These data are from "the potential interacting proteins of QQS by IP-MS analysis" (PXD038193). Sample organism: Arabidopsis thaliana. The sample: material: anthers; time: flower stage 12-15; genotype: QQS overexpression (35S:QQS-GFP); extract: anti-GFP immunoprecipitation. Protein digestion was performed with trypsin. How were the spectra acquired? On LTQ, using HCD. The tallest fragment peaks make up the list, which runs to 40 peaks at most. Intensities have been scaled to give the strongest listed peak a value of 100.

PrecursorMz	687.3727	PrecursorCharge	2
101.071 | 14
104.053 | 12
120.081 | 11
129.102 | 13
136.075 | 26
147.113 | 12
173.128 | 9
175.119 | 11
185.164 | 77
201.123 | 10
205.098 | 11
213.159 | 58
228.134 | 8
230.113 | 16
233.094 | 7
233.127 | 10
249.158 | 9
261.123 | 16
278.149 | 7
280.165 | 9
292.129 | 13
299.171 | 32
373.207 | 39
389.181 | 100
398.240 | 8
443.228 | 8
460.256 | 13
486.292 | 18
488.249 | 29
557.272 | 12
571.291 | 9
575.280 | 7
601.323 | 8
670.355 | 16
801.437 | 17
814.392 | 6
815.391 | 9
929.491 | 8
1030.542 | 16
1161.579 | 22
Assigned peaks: {"y1": 147.113, "y3": 373.207, "y4": 486.292, "y5": 601.323, "y7": 801.437, "y8": 929.491, "y9": 1030.542, "y10": 1161.579, "b2": 213.159, "y1-H2O": 129.102, "a2": 185.164, "Q immonium": 101.071, "M immonium": 104.053}
Rank 1: IVMTQSLDLPEK, probability 99%
Theoretical neutral mass: 1372.7272 Da
Precursor error: +2.7 ppm
Share of listed intensity explained: 43%
Backbone bonds with an ion: 8 of 11
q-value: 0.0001
Neutral mass: 1372.731 Da